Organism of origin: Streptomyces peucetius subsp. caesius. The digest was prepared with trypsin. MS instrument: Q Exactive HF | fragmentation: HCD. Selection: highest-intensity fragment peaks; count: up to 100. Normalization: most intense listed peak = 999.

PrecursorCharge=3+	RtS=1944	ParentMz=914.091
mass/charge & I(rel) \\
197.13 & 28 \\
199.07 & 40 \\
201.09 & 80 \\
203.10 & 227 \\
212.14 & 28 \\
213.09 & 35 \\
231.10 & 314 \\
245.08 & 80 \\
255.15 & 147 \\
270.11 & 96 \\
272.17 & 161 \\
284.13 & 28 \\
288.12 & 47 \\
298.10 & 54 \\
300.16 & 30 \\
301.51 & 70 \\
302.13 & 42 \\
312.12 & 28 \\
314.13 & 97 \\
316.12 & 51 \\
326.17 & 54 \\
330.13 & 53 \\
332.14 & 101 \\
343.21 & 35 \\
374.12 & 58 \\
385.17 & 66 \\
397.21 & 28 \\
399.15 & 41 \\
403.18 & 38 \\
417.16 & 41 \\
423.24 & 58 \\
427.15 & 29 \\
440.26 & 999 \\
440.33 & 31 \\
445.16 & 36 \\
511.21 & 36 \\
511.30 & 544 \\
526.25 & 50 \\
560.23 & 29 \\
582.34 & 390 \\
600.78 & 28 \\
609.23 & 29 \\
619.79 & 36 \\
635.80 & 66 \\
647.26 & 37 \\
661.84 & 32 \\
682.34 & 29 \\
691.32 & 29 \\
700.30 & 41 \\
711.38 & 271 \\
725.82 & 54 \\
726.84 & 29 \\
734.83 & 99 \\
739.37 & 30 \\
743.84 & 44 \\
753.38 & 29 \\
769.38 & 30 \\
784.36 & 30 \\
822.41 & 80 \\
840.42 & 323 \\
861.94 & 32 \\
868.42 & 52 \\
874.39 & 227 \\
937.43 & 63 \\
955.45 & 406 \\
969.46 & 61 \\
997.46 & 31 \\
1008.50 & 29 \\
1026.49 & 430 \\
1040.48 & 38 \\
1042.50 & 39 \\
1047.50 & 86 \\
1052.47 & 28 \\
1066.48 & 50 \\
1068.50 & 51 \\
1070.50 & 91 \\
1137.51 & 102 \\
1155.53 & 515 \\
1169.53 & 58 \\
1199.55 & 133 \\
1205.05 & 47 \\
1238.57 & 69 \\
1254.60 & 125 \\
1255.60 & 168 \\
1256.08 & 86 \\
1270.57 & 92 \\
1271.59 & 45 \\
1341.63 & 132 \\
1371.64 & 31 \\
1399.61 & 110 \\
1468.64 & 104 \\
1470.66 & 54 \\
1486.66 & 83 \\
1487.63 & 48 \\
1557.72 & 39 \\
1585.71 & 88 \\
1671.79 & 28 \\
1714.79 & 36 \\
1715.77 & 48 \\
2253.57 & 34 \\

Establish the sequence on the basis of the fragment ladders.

The 3+ precursor ion, m/z 914.091, has neutral mass 2739.251 Da.

y series, read from the C-terminus, beginning at water plus a proton (19.018):
y2 272.17: +253.15 = perhaps P + R (order unknown)
y3 343.21: +71.04 = A
y4 440.26: +97.05 = P
y5 511.30: +71.04 = A
y6 582.34: +71.04 = A
y7 711.38: +129.04 = E
y8 840.42: +129.04 = E
y9 955.45: +115.03 = D
y10 1026.49: +71.04 = A
y11 1155.53: +129.04 = E
y12 1254.60: +99.07 = V
y13 1341.63: +87.03 = S
y14 1470.66: +129.03 = E
From the last y ion up to MH+: 1269.60 = residues left unassigned

b ions, from the N-terminus, starting at a proton (1.007):
b2 231.10: +230.09 = perhaps E + T, or M + V (order unknown)
b3 332.14: +101.04 = T
b4 403.18: +71.04 = A
b6 647.26: +244.08 = perhaps D + E, or M(+15.99) + P (order unknown)
b8 874.39: +227.13 = perhaps A + R, or L/I + N, or Q + V (order unknown)
b10 1070.50: +196.11 = perhaps P + V (order unknown)
b11 1199.55: +129.05 = E
b12 1270.57: +71.02 = A
b13 1399.61: +129.04 = E
b14 1486.66: +87.05 = S

The steps fix <gap 230.09>TA<gap 244.08><gap 227.13><gap 196.11>EAESVEADEEAAPA<gap 253.15>, where a mass stands for residues that they leave open.

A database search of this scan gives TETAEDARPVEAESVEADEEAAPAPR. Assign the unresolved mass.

The gap of 230.09 is TE, calculated 230.090.
The gap of 244.08 is ED, calculated 244.070.
The gap of 227.13 is AR, calculated 227.138.
The gap of 196.11 is PV, calculated 196.121.
The gap of 253.15 is PR, calculated 253.154.
Total: 2739.247 Da calculated, 2739.251 Da from the precursor.

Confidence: confident, 99%
Annotation:
y2 272.17
y3 343.21
y4 440.26
y5 511.30
y6 582.34
y7 711.38
y8 840.42
y9 955.45
y10 1026.49
y11 1155.53
y12 1254.60
y13 1341.63
y14 1470.66
y20^2 1047.50
y22^2 1169.53
y23^2 1205.05
y24^2 1255.60
b2 231.10
b3 332.14
b4 403.18
b6 647.26
b8 874.39
b10 1070.50
b11 1199.55
b12 1270.57
b12^2 635.80
b13 1399.61
b14 1486.66
b14^2 743.84
b15 1585.71
b16 1714.79
y2-17 255.15
y4-17 423.24
y8-18 822.41
y9-18 937.43
y11-18 1137.51
y14-18^2 726.84
b2-18 213.09
b3-18 314.13
b4-18 385.17
b13-18^2 691.32
b14-18 1468.64
b14-18^2 734.83
b15-18^2 784.36
a2 203.10
a13 1371.64
PV internal 197.13
AE internal 201.09
ED internal 245.08
AES-18 internal 270.11
ETA-18 internal 284.13
AES internal 288.12
AED-18 internal 298.10
VEA internal 300.16
ETA internal 302.13
EAE-18 internal 312.12
AED internal 316.12
EAE internal 330.13
DEE internal 374.12
PVEA internal 397.21
TAED internal 417.16
EADE internal 445.16
PVEAE internal 526.25